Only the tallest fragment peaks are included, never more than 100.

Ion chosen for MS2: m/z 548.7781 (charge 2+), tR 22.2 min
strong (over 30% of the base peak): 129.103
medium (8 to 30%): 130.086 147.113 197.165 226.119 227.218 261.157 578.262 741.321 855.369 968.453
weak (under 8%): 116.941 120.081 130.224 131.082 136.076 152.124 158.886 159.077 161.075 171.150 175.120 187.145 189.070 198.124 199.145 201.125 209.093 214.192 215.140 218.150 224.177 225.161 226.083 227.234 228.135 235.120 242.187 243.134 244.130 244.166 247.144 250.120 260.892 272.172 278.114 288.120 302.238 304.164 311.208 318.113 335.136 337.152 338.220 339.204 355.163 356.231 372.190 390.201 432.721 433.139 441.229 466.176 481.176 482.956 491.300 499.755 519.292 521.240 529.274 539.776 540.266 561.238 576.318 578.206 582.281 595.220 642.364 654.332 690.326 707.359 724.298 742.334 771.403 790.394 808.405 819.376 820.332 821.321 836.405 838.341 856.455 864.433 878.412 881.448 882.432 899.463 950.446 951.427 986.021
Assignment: KLNYGMENK [0.99]
Formula: C47H77N13O15S | Calculated monoisotopic mass: 1095.5383 Da | Intensity explained: 62% | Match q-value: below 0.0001 | Protein match: Unconventional myosin-Va isoform X2 (myo5ab, A0A8M3API9) | Protein positions: 911-919 | Observed mass: 1095.542 Da
Peak labels: 129.103 -> y1-H2O | 855.369 -> y7 | 968.453 -> y8 | 261.157 -> y2 | 578.262 -> y5 | 147.113 -> y1 | 741.321 -> y6 | 130.086 -> y1-NH3 | 951.427 -> y8-NH3 | 335.136 -> NYG internal | 540.266 -> precursor-NH3++ | 836.405 -> b7 | 244.130 -> y2-NH3 | 838.341 -> y7-NH3 | 372.190 -> y3-H2O | 339.204 -> b3-NH3 | 707.359 -> b6 | 950.446 -> b8 | 224.177 -> b2-H2O | 390.201 -> y3 | 136.076 -> Imm-Y | 242.187 -> b2 | 521.240 -> y4 | 225.161 -> b2-NH3 | 356.231 -> b3 | 214.192 -> a2 | 819.376 -> b7-NH3 | 318.113 -> GME internal | 491.300 -> a4 | 466.176 -> NYGM internal | 539.776 -> precursor-H2O++ | 808.405 -> a7 | 561.238 -> y5-NH3 | 576.318 -> b5 | 724.298 -> y6-NH3 | 481.176 -> YGME internal | 690.326 -> b6-NH3 | 338.220 -> b3-H2O | 519.292 -> b4

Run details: The specimen is from Danio rerio. Digest: trypsin. Fragmentation type: HCD.